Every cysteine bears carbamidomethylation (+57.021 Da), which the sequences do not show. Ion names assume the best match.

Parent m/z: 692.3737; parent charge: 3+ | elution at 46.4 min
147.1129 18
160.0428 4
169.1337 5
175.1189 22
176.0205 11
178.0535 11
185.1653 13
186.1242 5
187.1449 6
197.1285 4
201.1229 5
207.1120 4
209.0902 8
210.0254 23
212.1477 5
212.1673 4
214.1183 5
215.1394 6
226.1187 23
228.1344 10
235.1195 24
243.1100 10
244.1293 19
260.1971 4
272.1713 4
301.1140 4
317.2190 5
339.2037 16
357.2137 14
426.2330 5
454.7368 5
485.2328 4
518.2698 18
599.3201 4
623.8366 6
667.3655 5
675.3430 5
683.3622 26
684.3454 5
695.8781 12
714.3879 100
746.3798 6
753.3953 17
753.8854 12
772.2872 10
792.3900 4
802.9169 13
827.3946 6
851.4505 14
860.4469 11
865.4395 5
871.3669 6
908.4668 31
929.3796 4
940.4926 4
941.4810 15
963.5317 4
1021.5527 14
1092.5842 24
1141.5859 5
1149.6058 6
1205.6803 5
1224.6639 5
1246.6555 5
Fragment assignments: y1 +R at 175.1189, y6 at 518.2698, y8 +PV at 714.3879, y9 +H at 851.4505, y9++ at 426.2330, y10 +G at 908.4668, y10++ at 454.7368, y11 +L at 1021.5527, y12 +A at 1092.5842, y13 +I at 1205.6803, y15++ +GA at 667.3655, y16++ +G at 695.8781, y17++ +N[Deamidated] at 753.3953, y18++ +V at 802.9169, b2 +DK at 244.1293, b3 +L at 357.2137, b13 at 1224.6639, y7-H2O at 599.3201, b2-H2O at 226.1187, b3-H2O at 339.2037, b12-H2O at 1149.6058, int(PV-CO) at 169.1337, int(NV-CO) at 186.1242, int(PV) at 197.1285, int(NV) at 214.1183, int(LN) at 228.1344, int(HP) at 235.1195, int(N[Deamidated]GGA) at 301.1140
Best candidate: DKLNVN[Deamidated]GGAIALGHPVGASGAR
Certainty: almost certain
Mass error: +3.5 ppm
Bonds covered: 14 of 21
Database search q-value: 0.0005
Measured neutral mass: 2074.099 Da
Residues the ladder does not order: D1-K2, G8-A9, P15-V16, G17-A21

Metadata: Experimental condition: organism: human gut metagenome; material: feces; clinical group: healthy; extract: protein fraction from sequential DNA/RNA/protein extraction, in-gel tryptic digest. Cleavage enzyme: trypsin. Mass spectrometer used: Q Exactive HF.